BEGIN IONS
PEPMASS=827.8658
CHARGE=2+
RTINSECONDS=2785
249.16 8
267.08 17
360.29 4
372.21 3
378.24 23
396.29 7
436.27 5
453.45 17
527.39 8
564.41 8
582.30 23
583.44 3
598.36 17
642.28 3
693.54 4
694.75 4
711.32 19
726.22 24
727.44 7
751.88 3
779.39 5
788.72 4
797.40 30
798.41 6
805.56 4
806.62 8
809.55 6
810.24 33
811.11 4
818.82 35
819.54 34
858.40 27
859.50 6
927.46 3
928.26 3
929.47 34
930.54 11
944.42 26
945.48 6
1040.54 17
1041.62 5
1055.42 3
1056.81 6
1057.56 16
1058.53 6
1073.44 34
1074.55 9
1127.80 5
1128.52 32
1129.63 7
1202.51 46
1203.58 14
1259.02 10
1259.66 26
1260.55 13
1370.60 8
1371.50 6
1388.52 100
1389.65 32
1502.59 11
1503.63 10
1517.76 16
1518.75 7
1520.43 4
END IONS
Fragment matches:
b2	267.08
b3-H2O	378.24
b3	396.29
y3-NH3	436.27
y3	453.45
b4	527.39
y4-H2O	564.41
y4	582.30
y4 iso1	583.44
b5	598.36
y5	711.32
b6	726.22
b12++	751.88
b7-H2O	779.39
b7	797.40
b7 iso1	798.41
p-H2O++	818.82
y6	858.40
y6 iso1	859.50
b8-NH3	927.46
y7	929.47
y7 iso1	930.54
b8	944.42
b8 iso1	945.48
y8-NH3	1040.54
y8-NH3 iso1	1041.62
b9-H2O	1055.42
y8	1057.56
y8 iso1	1058.53
b9	1073.44
b9 iso1	1074.55
y9	1128.52
y9 iso1	1129.63
b10	1202.51
b10 iso1	1203.58
y10	1259.66
y10 iso1	1260.55
y11-H2O or b11-H2O	1370.60
b11 or y11	1388.52
b12	1502.59
b12 iso1	1503.63
y12	1517.76
y12 iso1	1518.75
Candidates, best first:
* HEEMAQAFEEWNK[+6.0201]: high
Modified residues: a heavy SILAC label on K13 | Theoretical neutral mass: 1653.7189 Da | Bonds covered: 11 of 12 | Taxon: Mus musculus | Stretches of unproven order: W11-N12

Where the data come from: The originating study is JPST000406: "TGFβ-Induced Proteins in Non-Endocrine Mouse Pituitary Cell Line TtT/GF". The biological material was derived from Mus musculus. Experimental condition: strain: TtT/GF; material: cultured cells; silac mix: vehicle (light) and SB431542 TGFβ receptor I inhibitor (heavy); fraction: fraction 3. Digestion of the proteins employed trypsin. The instrument in this experiment was LTQ Orbitrap. Fragment masses are of low resolution, good to about 0.5 m/z.